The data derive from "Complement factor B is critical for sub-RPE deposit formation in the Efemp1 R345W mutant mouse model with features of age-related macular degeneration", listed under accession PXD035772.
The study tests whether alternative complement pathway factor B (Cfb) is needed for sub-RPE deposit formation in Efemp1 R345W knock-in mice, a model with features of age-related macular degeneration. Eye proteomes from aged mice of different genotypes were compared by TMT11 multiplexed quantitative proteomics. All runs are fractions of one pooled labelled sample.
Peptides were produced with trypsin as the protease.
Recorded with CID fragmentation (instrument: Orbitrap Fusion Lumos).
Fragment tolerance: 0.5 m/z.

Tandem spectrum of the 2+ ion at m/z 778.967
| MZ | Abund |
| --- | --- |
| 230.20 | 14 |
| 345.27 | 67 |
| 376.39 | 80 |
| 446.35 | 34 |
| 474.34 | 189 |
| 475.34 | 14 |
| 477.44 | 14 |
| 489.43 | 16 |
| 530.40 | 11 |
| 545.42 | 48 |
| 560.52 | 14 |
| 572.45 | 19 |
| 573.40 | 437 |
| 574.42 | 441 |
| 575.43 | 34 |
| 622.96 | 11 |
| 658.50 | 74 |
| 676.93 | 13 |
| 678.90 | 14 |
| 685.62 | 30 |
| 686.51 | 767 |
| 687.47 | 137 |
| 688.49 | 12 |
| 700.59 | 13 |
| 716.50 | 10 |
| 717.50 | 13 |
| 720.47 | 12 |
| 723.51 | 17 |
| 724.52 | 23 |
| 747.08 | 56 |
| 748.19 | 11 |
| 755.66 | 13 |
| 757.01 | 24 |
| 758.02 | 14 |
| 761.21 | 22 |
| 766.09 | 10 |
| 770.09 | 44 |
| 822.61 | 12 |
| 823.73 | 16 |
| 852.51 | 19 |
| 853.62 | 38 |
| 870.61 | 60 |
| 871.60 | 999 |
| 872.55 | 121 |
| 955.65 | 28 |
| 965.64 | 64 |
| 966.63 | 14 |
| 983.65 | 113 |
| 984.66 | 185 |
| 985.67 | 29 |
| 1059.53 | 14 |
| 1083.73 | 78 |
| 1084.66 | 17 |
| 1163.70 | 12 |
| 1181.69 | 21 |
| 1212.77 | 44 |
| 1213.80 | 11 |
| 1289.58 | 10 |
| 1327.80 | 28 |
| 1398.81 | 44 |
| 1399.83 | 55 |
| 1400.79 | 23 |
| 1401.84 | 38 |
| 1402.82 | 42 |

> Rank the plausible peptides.
(+229.16)-DEVIPSLPTK(+229.16)
Confidence: 99%
Alternative assignments: none

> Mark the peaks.
b1+	345.27
y1+	376.39
a2+	446.35
b2+	474.34
b2+ iso1	475.34
y2+	477.44
a3+	545.42
b3+	573.40
y3+	574.42
y3+ iso1	575.43
a4+	658.50
b4+	686.51
prec-H2O++	770.09
y6-H2O+	853.62
b6+	870.61
y6+	871.60
y6+ iso1	872.55
a7+	955.65
b7-H2O+	965.64
b7+	983.65
y7+	984.66
y7+ iso1	985.67
y8+	1083.73
y8+ iso1	1084.66
b9+	1181.69
y9+	1212.77
y9+ iso1	1213.80

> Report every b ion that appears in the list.
b1, b2, b3, b4, b6, b7 and b9.

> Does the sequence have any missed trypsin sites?
No missed sites.

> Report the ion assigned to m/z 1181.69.
The ion b9+ accounts for m/z 1181.69: the first 9 residues (DEVIPSLPT), charge 1+.

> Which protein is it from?
Mimecan (Ogn, Q62000), residues 76 to 85.